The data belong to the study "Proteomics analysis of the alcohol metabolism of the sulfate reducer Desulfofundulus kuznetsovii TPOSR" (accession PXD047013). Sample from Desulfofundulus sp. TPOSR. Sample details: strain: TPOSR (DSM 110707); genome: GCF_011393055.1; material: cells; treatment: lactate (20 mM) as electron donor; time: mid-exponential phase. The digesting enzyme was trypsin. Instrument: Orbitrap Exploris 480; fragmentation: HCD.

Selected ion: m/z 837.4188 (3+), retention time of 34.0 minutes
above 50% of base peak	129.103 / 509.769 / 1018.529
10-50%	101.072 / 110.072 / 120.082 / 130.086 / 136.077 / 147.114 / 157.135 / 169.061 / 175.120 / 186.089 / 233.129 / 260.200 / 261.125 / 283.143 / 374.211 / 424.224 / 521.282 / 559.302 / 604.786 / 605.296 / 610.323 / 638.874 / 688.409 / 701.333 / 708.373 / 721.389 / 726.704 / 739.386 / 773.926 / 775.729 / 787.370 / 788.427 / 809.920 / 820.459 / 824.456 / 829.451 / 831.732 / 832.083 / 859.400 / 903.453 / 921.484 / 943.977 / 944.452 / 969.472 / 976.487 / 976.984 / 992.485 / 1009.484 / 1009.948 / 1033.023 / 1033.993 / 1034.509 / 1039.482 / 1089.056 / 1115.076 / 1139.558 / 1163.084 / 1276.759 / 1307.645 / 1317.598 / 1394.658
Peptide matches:
- ANPYIFWKEEDVPGGFERDIK (0.99)
Mods: none | Precursor error: +2.7 ppm | Backbone bonds with an ion: 10 of 20
Peak labels: y1 (147.11), y2 (260.20), y8 (921.48), y9 (1018.53), y9++ (509.77), y10++ (559.30), y14++ (809.92), y16++ (976.49), y17++ (1033.02), y19++ (1163.08), y19+++ (775.73), b2 (186.09), b3 (283.14), y1-H2O (129.10), y1-NH3 (130.09), y7-NH3++ (424.22), y8-H2O (903.45), b2-NH3 (169.06), p-NH3+++ (831.73), PY-CO internal (233.13), PY internal (261.13), PYI internal (374.21), PYIF internal (521.28), imm F (120.08), imm Y (136.08), y16++ isotope (976.98)